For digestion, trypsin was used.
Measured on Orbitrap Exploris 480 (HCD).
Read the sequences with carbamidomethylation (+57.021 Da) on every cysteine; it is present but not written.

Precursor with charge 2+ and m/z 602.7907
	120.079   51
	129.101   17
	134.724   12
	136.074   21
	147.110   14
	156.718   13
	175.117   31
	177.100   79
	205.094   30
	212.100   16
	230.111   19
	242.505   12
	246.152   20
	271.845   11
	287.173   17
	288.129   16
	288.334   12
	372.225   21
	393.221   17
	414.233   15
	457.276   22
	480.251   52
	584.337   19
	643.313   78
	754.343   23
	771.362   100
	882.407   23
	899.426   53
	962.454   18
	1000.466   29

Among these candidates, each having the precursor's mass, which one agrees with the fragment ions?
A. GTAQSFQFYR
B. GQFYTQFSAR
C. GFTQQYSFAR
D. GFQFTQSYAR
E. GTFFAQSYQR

Candidate C: GFTQQYSFAR.

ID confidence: 99%
Fragment annotation: 120.079 imm F, 136.074 imm Y, 175.117 y1, 177.100 a2, 205.094 b2, 212.100 int. TQ-H2O, 230.111 int. TQ, 246.152 y2, 288.129 b3-H2O, 393.221 y3, 480.251 y4, 643.313 y5, 754.343 y6-NH3, 771.362 y6, 882.407 y7-NH3, 899.426 y7, 1000.466 y8